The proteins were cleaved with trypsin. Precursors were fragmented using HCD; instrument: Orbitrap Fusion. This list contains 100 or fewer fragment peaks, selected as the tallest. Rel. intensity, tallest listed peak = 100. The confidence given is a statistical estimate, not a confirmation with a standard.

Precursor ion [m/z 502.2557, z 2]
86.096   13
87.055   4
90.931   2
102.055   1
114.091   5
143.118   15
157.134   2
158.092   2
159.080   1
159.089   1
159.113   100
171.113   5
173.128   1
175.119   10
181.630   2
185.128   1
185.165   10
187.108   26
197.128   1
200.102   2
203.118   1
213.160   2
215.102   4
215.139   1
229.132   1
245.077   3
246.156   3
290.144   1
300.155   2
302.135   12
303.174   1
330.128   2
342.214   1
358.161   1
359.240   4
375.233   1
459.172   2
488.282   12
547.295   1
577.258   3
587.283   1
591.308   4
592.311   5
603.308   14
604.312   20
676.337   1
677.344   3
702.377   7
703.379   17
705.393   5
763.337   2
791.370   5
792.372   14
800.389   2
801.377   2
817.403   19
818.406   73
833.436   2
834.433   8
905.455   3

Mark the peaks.
a2 = 159.11, b2 = 187.11, y7 = 817.40, y5 = 603.31, immonium L/I = 86.10, b3 = 302.14, y4 = 488.28, y1 = 175.12, y6 = 702.38, y3 = 359.24, int. VD = 215.10, int. DE = 245.08, y2 = 246.16, int. DVD = 330.13, int. LA-CO = 157.13, int. DVDE = 459.17, y1-NH3 = 158.09, y3-NH3 = 342.21, int. LA = 185.13, int. DEL = 358.16, y2-NH3 = 229.13, immonium E = 102.06

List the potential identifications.
1) SVDVDELAR - near certain

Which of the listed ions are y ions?
y1, y2, y3, y4, y5, y6 and y7.

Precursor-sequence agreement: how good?
With a calculated m/z of 502.2564, the error comes to -1.3 ppm.